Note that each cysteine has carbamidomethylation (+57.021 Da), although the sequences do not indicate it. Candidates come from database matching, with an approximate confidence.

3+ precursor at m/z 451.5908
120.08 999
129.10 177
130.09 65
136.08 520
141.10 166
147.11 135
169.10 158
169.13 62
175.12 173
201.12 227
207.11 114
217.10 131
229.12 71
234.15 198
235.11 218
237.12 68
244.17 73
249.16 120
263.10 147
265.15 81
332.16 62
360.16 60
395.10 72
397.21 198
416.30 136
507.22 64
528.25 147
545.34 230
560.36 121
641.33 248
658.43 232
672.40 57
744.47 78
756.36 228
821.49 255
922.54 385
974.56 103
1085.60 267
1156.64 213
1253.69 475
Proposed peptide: VPAYTYLELKR [high, 99%]
Mods: none
Formula: C64H101N15O17
Calculated monoisotopic mass: 1351.7500 Da
Share of listed intensity explained: 40%
Protein match: Gim5A protein (Tb09.211.2730, Q38DN1)
Location: 164-174
Observed mass: 1351.751 Da
Labelled peaks: 136.08 imm Y | 1253.69 y(10) | 922.54 y(7) | 1085.60 y(8) | 821.49 y(6) | 658.43 y(5) | 545.34 y(4) | 1156.64 y(9) | 175.12 y(1) | 416.30 y(3) | 332.16 int. PAY | 169.13 a(2)

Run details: Species sampled: Trypanosoma brucei. Sample details: material: cells; time: bloodstream form. Cleavage enzyme: trypsin. The instrument was Q Exactive. Charge deconvolution was applied to those fragments whose charge was readable.